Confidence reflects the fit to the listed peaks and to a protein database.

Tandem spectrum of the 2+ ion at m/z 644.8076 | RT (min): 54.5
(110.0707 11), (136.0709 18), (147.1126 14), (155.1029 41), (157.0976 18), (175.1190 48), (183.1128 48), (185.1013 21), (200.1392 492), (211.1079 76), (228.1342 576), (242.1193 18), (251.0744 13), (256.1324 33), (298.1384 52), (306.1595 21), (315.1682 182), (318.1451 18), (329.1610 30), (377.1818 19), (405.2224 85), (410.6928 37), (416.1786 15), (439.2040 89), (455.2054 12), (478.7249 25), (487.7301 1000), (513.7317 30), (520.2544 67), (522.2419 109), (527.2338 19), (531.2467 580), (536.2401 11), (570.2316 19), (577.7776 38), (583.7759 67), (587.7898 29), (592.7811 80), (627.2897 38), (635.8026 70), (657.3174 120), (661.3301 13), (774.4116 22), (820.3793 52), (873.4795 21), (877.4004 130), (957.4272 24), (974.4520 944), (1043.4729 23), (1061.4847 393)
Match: NLSPGYHDVMR
Confidence: 0.99
Share of listed intensity explained: 89%; Backbone bonds with an ion: 9 of 10; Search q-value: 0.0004; Measured neutral mass: 1287.601 Da; Order not shown by the fragments: D8-V9
Fragment assignments:
110.0707: immonium H
175.1190: y1
200.1392: a2
211.1079: b2-NH3
228.1342: b2
298.1384: b3-NH3
306.1595: y2
315.1682: b3
318.1451: int PGY
329.1610: y5++
410.6928: y6++
439.2040: y7++
455.2054: int PGYH
478.7249: y8-H2O++
487.7301: y8++
520.2544: y4
522.2419: y9-H2O++
531.2467: y9++
570.2316: int PGYHD
587.7898: y10++
635.8026: parent-H2O++
657.3174: y5
820.3793: y6
877.4004: y7
957.4272: y8-NH3
974.4520: y8
1043.4729: y9-H2O
1061.4847: y9
Another precursor seems to contribute: DSNVVLVSEGNR [z=2] - b4 416.1786, y6 661.3301, y7 774.4116, y8 873.4795

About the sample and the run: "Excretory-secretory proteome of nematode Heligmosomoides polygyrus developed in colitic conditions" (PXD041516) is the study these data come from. The sample analysed here came from Heligmosomoides polygyrus bakeri. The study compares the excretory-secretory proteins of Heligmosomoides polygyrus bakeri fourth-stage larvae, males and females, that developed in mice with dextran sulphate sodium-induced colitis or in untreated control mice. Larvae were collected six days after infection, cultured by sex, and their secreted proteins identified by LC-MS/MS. Experimental condition: material: excretory-secretory products; time: L4 stage (6 days post infection). Protein cleavage by trypsin. Instrument of acquisition: LTQ Orbitrap Elite.